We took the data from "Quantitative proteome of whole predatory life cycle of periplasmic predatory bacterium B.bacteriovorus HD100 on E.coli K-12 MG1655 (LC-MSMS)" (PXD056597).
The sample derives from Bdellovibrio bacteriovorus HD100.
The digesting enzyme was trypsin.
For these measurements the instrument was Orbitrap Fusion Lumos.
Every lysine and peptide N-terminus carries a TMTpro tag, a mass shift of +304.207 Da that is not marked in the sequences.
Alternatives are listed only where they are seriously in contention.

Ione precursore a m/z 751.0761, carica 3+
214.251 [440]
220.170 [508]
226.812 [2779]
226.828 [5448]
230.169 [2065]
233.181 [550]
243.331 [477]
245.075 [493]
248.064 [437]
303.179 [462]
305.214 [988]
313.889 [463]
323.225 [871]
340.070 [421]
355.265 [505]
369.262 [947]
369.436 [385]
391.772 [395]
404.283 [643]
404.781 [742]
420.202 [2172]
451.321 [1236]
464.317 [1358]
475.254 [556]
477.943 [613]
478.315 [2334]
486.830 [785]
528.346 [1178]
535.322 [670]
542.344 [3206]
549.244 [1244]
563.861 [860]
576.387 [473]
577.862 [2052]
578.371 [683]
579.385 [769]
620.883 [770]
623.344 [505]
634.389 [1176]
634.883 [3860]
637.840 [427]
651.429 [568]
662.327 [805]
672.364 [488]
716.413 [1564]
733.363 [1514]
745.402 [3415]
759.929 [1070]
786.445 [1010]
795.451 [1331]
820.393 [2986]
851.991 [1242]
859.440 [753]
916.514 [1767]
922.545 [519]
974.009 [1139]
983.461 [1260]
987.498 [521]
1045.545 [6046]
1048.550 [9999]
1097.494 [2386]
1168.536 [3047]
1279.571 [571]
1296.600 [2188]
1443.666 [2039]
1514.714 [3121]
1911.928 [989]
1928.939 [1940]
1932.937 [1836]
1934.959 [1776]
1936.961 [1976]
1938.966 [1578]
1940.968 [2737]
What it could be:
1. KAFQANYSALEMNR	0.50
2. KAFQANYSAIEMNR	0.50
I/L variants: identical fragment masses.
Neutral mass: 2250.206 Da
Peak labels for the first candidate:
| m/z | ion |
|---|---|
| 305.214 | tag ion |
| 369.262 | b1++ |
| 404.781 | b2++ |
| 420.202 | y3 |
| 478.315 | b3++ |
| 542.344 | b4++ |
| 549.244 | y4 |
| 577.862 | b5++ |
| 634.883 | b6++ |
| 662.327 | y5 |
| 716.413 | b7++ |
| 733.363 | y6 |
| 745.402 | prec-NH3+++ |
| 759.929 | b8++ |
| 786.445 | b9-H2O++ |
| 795.451 | b9++ |
| 820.393 | y7 |
| 851.991 | b10++ |
| 916.514 | b11++ |
| 983.461 | y8 |
| 1097.494 | y9 |
| 1168.536 | y10 |
| 1279.571 | y11-NH3 |
| 1296.600 | y11 |
| 1443.666 | y12 |
| 1514.714 | y13 |